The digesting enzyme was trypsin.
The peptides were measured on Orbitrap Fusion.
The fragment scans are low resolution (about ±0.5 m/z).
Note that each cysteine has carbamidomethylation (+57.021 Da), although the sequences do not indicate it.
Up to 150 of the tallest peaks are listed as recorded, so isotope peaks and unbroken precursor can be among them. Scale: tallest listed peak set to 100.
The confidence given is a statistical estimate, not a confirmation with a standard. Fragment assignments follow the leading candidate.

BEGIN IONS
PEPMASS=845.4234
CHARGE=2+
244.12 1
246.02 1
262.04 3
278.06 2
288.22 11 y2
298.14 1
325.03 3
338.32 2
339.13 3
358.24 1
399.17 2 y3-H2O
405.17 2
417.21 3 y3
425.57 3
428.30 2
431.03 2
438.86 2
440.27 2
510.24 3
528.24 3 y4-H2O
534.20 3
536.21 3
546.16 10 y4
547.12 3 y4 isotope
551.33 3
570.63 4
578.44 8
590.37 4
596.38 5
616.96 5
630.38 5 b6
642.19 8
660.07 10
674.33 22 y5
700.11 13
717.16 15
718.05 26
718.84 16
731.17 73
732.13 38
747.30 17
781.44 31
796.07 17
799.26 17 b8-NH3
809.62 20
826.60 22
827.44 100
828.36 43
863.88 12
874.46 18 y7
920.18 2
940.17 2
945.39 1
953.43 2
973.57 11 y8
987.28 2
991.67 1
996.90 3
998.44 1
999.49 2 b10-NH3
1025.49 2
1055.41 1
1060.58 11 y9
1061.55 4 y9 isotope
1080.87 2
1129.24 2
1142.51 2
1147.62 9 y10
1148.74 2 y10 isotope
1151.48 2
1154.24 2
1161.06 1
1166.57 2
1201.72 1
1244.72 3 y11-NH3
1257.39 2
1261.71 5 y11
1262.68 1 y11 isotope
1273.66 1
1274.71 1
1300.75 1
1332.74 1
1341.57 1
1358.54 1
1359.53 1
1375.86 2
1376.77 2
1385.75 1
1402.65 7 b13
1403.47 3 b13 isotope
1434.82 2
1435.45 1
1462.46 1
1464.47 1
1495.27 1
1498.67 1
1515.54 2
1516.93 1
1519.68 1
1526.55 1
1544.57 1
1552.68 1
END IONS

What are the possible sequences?
SNINNSSVAEKEEIR 99%

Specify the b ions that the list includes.
b6 and b13.

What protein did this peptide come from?
SWI/SNF complex subunit SWI3 (SWI3, P32591), residues 750 to 764.

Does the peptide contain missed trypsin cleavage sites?
1; cleavage was missed after K11.